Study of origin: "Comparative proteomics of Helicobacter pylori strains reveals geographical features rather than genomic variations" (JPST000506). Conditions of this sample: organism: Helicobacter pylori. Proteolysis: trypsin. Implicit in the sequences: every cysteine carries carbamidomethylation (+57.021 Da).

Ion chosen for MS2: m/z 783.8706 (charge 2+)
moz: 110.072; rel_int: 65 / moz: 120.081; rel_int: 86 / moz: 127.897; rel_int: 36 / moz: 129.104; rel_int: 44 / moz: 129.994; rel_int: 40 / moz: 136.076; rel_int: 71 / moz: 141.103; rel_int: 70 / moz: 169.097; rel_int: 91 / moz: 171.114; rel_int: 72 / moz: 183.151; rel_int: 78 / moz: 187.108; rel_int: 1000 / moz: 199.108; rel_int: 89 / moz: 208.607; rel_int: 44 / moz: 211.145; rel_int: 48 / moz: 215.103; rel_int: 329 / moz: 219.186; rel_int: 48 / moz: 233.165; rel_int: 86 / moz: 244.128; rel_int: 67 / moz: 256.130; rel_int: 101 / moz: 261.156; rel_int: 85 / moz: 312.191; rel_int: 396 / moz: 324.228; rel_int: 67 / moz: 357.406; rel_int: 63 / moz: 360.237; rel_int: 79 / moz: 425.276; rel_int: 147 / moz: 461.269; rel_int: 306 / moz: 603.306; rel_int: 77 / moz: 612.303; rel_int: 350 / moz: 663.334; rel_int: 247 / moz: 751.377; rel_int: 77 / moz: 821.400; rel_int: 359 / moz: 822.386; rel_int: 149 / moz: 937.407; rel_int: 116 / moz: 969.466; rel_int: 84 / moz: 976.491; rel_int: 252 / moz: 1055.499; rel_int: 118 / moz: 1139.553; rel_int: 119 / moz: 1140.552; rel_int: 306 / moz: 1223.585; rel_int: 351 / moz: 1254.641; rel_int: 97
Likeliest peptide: DVEPASFSASN[Deamidated]SINK
Reliability: firm
PTMs: deamidation on N11 | Elemental formula: C66H103N17O27 | Theoretical neutral mass: 1565.7209 Da | Error: +3.6 ppm | Backbone bonds with an ion: 7 of 14 | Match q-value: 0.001 | Neutral mass: 1565.727 Da | Residues whose order the peaks leave open: D1-V2, P4-A5, S6-F7, S8-A9, S10-N11, S12-I13, N14-K15
Marked peaks:
moz: 110.072; rel_int: 65; id: n/a / moz: 120.081; rel_int: 86; id: imm(F) / moz: 127.897; rel_int: 36; id: n/a / moz: 129.104; rel_int: 44; id: y1-H2O / moz: 129.994; rel_int: 40; id: n/a / moz: 136.076; rel_int: 71; id: n/a / moz: 141.103; rel_int: 70; id: internal PA-CO / moz: 169.097; rel_int: 91; id: internal PA / moz: 171.114; rel_int: 72; id: n/a / moz: 183.151; rel_int: 78; id: n/a / moz: 187.108; rel_int: 1000; id: a2 / moz: 199.108; rel_int: 89; id: n/a / moz: 208.607; rel_int: 44; id: n/a / moz: 211.145; rel_int: 48; id: n/a / moz: 215.103; rel_int: 329; id: b2 / moz: 219.186; rel_int: 48; id: n/a / moz: 233.165; rel_int: 86; id: n/a / moz: 244.128; rel_int: 67; id: y2-NH3 / moz: 256.130; rel_int: 101; id: internal PAS / moz: 261.156; rel_int: 85; id: y2 / moz: 312.191; rel_int: 396; id: n/a / moz: 324.228; rel_int: 67; id: n/a / moz: 357.406; rel_int: 63; id: n/a / moz: 360.237; rel_int: 79; id: n/a / moz: 425.276; rel_int: 147; id: n/a / moz: 461.269; rel_int: 306; id: y4 / moz: 603.306; rel_int: 77; id: n/a / moz: 612.303; rel_int: 350; id: y12++ / moz: 663.334; rel_int: 247; id: y6 / moz: 751.377; rel_int: 77; id: n/a / moz: 821.400; rel_int: 359; id: y8 / moz: 822.386; rel_int: 149; id: n/a / moz: 937.407; rel_int: 116; id: n/a / moz: 969.466; rel_int: 84; id: n/a / moz: 976.491; rel_int: 252; id: n/a / moz: 1055.499; rel_int: 118; id: y10 / moz: 1139.553; rel_int: 119; id: n/a / moz: 1140.552; rel_int: 306; id: n/a / moz: 1223.585; rel_int: 351; id: y12 / moz: 1254.641; rel_int: 97; id: n/a